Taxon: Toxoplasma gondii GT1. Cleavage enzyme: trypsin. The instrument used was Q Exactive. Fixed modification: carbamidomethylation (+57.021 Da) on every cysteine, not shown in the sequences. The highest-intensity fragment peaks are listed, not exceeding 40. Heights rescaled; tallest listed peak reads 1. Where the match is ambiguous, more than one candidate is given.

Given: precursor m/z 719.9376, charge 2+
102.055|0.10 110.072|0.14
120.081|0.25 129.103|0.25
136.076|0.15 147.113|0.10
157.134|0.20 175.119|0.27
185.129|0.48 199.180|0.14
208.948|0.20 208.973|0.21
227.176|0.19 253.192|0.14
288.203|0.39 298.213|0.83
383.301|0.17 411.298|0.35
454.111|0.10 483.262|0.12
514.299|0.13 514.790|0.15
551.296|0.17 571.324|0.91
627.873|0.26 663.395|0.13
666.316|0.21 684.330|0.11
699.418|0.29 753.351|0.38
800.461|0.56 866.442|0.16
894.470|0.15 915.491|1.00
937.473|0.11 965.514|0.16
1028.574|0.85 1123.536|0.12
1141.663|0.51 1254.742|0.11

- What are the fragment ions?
  175.119 y1 +R | 288.203 y2 +I | 514.299 y4 +PE | 571.324 y5 +G | 699.418 y6 +K | 800.461 y7 +T | 915.491 y8 +D | 1028.574 y9 +L | 514.790 y9(2+) | 1141.663 y10 +L | 1254.742 y11 +I | 627.873 y11(2+) | 663.395 y12(2+) +A | 185.129 b2 +LA | 298.213 b3 +I | 411.298 b4 +L | 157.134 a2 | 383.301 a4 | 199.180 internal-IL-CO | 227.176 internal-IL | 102.055 imm E

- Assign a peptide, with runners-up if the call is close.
  LAILLDTKGPEIR
Chance of being right: 99%

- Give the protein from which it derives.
  Pyruvate kinase (TGGT1_256760, A0A125YPV3), residues 116 to 128.